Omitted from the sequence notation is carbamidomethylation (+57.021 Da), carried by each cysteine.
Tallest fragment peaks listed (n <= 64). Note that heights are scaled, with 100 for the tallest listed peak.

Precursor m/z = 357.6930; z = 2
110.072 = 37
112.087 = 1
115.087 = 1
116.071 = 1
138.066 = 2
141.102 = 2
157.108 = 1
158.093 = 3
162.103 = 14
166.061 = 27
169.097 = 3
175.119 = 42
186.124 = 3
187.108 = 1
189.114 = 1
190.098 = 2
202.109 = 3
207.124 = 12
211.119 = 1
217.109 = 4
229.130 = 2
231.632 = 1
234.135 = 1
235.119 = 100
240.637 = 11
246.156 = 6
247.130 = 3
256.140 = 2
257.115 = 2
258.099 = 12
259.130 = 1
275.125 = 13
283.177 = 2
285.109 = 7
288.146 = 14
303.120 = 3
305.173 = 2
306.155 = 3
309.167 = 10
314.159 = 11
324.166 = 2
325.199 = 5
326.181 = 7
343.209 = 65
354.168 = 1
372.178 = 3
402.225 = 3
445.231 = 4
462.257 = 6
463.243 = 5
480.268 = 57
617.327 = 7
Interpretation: PHHPAR
Estimated probability: 0.99
Alternative assignments: -
Formula: C31H47N13O7 | Theoretical neutral mass: 713.3721 Da | Cleavages seen: 5 of 5 | From protein: Acid-sensing ion channel 1 (ASIC1, P78348) | Protein positions: 515-520 | Organism: Homo sapiens | Measured neutral mass: 713.371 Da | Residues the ladder does not order: none
Fragment ions: b2 at 235.119, y3 at 343.209, y4 at 480.268, y1 at 175.119, H immonium at 110.072, internal HH at 275.125, a2 at 207.124, y4^2 at 240.637, y5^2 at 309.167, y3-NH3 at 326.181, y5 at 617.327, y4-H2O at 462.257, y2 at 246.156, y3-H2O at 325.199, y4-NH3 at 463.243, b2-H2O at 217.109, b3 at 372.178, internal PA at 169.097, internal HH-CO at 247.130, y1-NH3 at 158.093, internal HPA at 306.155, internal PA-CO at 141.102, y2-NH3 at 229.130, y1-H2O at 157.108, R-NH3 immonium at 112.087, b3-H2O at 354.168

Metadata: The analysed material came from Homo sapiens. Spectra were acquired by HCD fragmentation.